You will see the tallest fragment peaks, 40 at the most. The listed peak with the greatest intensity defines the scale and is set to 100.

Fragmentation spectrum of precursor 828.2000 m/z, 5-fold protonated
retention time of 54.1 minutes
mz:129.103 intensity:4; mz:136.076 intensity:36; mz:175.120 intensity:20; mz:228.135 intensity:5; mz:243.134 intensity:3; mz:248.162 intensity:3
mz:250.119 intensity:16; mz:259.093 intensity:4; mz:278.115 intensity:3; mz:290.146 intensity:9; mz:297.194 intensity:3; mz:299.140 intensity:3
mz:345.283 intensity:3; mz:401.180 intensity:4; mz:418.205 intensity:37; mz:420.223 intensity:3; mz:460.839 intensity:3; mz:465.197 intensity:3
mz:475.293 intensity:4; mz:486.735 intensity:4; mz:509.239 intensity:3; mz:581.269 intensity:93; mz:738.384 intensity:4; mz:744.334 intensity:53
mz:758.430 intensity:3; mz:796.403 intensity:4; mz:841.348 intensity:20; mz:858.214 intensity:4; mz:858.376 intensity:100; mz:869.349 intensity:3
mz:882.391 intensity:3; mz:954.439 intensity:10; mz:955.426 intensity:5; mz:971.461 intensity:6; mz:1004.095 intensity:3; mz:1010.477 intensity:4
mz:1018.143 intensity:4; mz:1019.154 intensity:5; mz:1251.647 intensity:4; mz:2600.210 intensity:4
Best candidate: C(cam)VDGKEFRLAQM(ox)C(cam)GLHIVVHADELEELINYYQDR
Probability correct: 0.60
Not ruled out: other, 0.40
Neutral mass: 4135.964 Da
Matched peaks:
136.076,imm. Y
175.120,y1+
228.135,int IN
243.134,int EL
250.119,int NY-CO
259.093,int EE
278.115,int NY
290.146,y2+
401.180,y3-NH3+
418.205,y3+
581.269,y4+
744.334,y5+
841.348,y6-NH3+
858.376,y6+
954.439,y15++
971.461,y7+

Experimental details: This one is from Homo sapiens. Fragmentation | HCD.